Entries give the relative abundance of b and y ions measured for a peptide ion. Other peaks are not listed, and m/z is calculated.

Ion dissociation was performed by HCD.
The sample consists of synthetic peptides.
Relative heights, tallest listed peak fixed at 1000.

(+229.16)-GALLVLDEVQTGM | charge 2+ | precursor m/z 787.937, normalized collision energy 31
683.465 (1000) b5 / 1040.619 (790) b8 / 584.397 (550) b4 / 796.549 (490) b6 /
1139.687 (420) b9 / 911.576 (410) b7 / 308.127 (230) y3 / 150.058 (190) y1 /
207.080 (170) y2 / 471.313 (130) b3 / 436.186 (120) y4 / 1267.746 (110) b10 /
358.229 (40) b2

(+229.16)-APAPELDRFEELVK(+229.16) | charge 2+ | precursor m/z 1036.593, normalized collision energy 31
886.493 (1000) y13++ / 301.207 (800) b1 / 376.276 (680) y1 / 1149.683 (500) y7 /
923.504 (490) b7 / 1771.979 (320) y13 / 848.959 (240) b13++ / 575.345 (230) y7++ /
469.297 (210) b3 / 588.428 (180) y3 / 717.471 (170) y4 / 1696.911 (170) b13 /
475.344 (150) y2 / 799.425 (150) b12++ / 1355.716 (150) b10 / 1603.889 (140) y11 /
802.448 (130) y11++ / 1484.758 (130) b11 / 993.582 (120) y6 / 695.393 (110) b5 /
1377.794 (110) y9 / 689.401 (100) y9++ / 742.883 (100) b11++ / 1079.605 (80) b8 /
1597.842 (80) b12 / 678.361 (60) b10++ / 808.477 (60) b6 / 1264.710 (50) y8 /
398.260 (30) b2

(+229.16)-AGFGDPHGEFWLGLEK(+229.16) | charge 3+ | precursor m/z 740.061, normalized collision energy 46
677.346 (1000) b5 / 376.276 (240) y1 / 505.318 (210) y2 / 675.424 (210) y4 /
562.319 (160) b4 / 301.207 (150) b1 / 358.229 (140) b2 / 120.081 (80) immonium F /
774.398 (80) b6 / 788.508 (80) y5 / 456.232 (70) b7++ / 484.743 (60) b8++ /
618.402 (50) y3 / 549.264 (40) b9++ / 974.587 (20) y6 / 561.331 (10) y7++